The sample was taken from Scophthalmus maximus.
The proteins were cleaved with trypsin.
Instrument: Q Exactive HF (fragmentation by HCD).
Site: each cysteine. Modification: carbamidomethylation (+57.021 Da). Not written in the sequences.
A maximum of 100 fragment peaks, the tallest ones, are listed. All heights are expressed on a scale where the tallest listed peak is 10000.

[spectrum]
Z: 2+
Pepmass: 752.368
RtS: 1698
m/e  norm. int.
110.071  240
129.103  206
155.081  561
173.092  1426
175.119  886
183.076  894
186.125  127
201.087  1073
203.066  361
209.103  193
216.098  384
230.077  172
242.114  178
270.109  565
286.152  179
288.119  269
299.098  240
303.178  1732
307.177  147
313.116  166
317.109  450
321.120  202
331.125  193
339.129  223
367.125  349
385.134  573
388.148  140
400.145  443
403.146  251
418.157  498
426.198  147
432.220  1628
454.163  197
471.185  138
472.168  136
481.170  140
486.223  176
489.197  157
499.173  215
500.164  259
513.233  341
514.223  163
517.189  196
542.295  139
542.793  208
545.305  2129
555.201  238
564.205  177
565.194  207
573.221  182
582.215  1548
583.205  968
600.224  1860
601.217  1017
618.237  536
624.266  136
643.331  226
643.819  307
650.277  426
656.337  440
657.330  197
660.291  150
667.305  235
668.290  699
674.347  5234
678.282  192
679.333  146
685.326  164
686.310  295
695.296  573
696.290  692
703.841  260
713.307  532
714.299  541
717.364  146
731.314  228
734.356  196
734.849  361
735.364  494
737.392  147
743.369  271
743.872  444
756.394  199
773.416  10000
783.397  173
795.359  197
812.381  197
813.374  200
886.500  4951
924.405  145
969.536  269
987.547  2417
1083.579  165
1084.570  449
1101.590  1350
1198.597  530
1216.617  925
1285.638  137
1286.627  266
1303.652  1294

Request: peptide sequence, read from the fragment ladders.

Precursor m/z 752.368 at 2+ works out to 1502.721 Da neutral mass.

y ions, from the C-terminus, starting at water plus a proton (19.018):
y1 175.119: +156.101 = R
y2 303.178: +128.059 = Q
y3 432.220: +129.042 = E
y4 545.305: +113.085 = L/I
y5 674.347: +129.042 = E
y6 773.416: +99.069 = V
y7 886.500: +113.084 = L/I
y8 987.547: +101.047 = T
y9 1101.590: +114.043 = N
y10 1216.617: +115.027 = D
y11 1303.652: +87.035 = S
Mass difference, last y ion to MH+: 200.08 = possibly A + E

b series (read from the N-terminus; start 1.007, a proton):
b2 201.087: +200.080 = possibly A + E
b3 288.119: +87.032 = S
b4 403.146: +115.027 = D
b5 517.189: +114.043 = N
b6 618.237: +101.048 = T
b7 731.314: +113.077 = L/I

That gives <200.080>SDNTLVELEQR; these steps do not settle the rest. I and L are not distinguished.

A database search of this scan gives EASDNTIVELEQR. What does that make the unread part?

Gap 200.080 -> EA (200.080)
Peptide mass: 1502.721 Da (calculated).

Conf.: very strong, 99%
Fragment annotation: 173.092 a2, 175.119 y1, 183.076 b2-18, 201.087 b2, 203.066 SD internal, 216.098 NT internal, 230.077 DN internal, 270.109 b3-18, 286.152 y2-17, 288.119 b3, 299.098 SDN-18 internal, 303.178 y2, 313.116 DNT-18 internal, 317.109 SDN internal, 331.125 DNT internal, 385.134 b4-18, 388.148 ASDN internal, 403.146 b4, 418.157 SDNT internal, 432.220 y3, 489.197 a5, 500.164 b5-17, 517.189 b5, 542.295 y9-18^2+, 545.305 y4, 600.224 b6-18, 618.237 b6, 643.819 y11-17^2+, 656.337 y5-18, 674.347 y5, 679.333 y12-17^2+, 713.307 b7-18, 714.299 b7-17, 731.314 b7, 743.369 parent-18^2+, 743.872 parent-18^2+ 13C, 756.394 y6-17, 773.416 y6, 812.381 b8-18, 886.500 y7, 969.536 y8-18, 987.547 y8, 1083.579 y9-18, 1084.570 y9-17, 1101.590 y9, 1198.597 y10-18, 1216.617 y10, 1285.638 y11-18, 1286.627 y11-17, 1303.652 y11